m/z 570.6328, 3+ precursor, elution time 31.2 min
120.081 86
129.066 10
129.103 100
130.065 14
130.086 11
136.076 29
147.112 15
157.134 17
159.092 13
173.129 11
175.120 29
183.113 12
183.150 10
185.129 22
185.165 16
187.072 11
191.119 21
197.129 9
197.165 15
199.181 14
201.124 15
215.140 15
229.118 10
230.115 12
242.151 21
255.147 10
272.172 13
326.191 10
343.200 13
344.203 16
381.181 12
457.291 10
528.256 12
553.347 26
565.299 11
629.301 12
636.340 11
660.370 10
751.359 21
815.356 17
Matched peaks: 120.081 imm. F, 129.103 y1-H2O, 130.086 y1-NH3, 147.112 y1, 157.134 a2, 185.129 b2, 381.181 y3, 528.256 y4, 565.299 y5-CH4SO, 629.301 y5, 636.340 y6-CH4SO, 815.356 y7
Leading candidate: IALQAGEVIDATFM[+15.9949]SK
Est. probability: 90%
Theoretical neutral mass: 1708.8706 Da | Protein match: Isocitrate dehydrogenase [NADP] (idh, A0A0K2G8E9) | Organism: Nitrospira moscoviensis | Measured neutral mass: 1708.877 Da

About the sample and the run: Material from Nitrospira moscoviensis was analysed. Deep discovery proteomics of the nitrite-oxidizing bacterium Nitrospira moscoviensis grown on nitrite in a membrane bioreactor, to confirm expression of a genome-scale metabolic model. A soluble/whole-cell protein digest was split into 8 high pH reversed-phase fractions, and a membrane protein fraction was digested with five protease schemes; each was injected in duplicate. Recorded for this sample: strain: M-1; genome: NZ_CP011801.1; material: cells; medium: NOB mineral salts medium with nitrite; setting: membrane bioreactor, steady state; extract: membrane protein fraction (DDM solubilised). enzyme=trypsin. Instrument for these spectra: Q Exactive.